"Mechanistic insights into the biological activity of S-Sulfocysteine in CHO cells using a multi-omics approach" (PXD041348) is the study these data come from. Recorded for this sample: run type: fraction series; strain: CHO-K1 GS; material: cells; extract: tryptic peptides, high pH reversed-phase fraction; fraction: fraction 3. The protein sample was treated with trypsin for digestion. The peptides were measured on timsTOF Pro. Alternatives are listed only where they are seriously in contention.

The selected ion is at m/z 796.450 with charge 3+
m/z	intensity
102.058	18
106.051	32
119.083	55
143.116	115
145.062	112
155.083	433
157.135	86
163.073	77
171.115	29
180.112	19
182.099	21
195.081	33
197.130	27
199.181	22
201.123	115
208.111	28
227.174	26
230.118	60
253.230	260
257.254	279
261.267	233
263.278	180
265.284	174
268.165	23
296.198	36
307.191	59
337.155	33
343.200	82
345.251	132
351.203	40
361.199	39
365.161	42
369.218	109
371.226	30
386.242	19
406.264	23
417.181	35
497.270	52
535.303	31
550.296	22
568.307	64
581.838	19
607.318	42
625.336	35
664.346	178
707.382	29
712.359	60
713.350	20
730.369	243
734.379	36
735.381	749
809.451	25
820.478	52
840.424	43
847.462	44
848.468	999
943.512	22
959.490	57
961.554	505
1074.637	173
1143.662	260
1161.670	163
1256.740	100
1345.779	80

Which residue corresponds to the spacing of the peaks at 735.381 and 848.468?
Here the gap is 113.087, a match for leucine or isoleucine (L/I) with its residue mass of 113.084.

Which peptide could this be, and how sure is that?
* [+304.2071]-TEEAILISLAALQPGLTQAGS (0.99)

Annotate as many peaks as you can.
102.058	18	unassigned
106.051	32	y1
119.083	55	unassigned
143.116	115	unassigned
145.062	112	y2-18
155.083	433	int PG
157.135	86	unassigned
163.073	77	y2
171.115	29	unassigned
180.112	19	unassigned
182.099	21	unassigned
195.081	33	unassigned
197.130	27	unassigned
199.181	22	int IL-28
201.123	115	int IS
208.111	28	unassigned
227.174	26	int IL
230.118	60	unassigned
253.230	260	unassigned
257.254	279	unassigned
261.267	233	unassigned
263.278	180	unassigned
265.284	174	unassigned
268.165	23	int PGL
296.198	36	unassigned
307.191	59	unassigned
337.155	33	unassigned
343.200	82	int LTQ
345.251	132	unassigned
351.203	40	unassigned
361.199	39	unassigned
365.161	42	unassigned
369.218	109	unassigned
371.226	30	unassigned
386.242	19	unassigned
406.264	23	b1
417.181	35	unassigned
497.270	52	int PGLTQ
535.303	31	b2
550.296	22	unassigned
568.307	64	int PGLTQA
581.838	19	unassigned
607.318	42	unassigned
625.336	35	unassigned
664.346	178	b3
707.382	29	unassigned
712.359	60	y8-18
713.350	20	y8-17
730.369	243	y8
734.379	36	unassigned
735.381	749	b4
809.451	25	unassigned
820.478	52	a5
840.424	43	y9-18
847.462	44	unassigned
848.468	999	b5
943.512	22	unassigned
959.490	57	unassigned
961.554	505	b6
1074.637	173	b7
1143.662	260	b8-18
1161.670	163	b8
1256.740	100	b9-18
1345.779	80	b10

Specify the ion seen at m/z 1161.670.
m/z 1161.670, ion b8, the first 8 residues (TEEAILIS), charge 1+.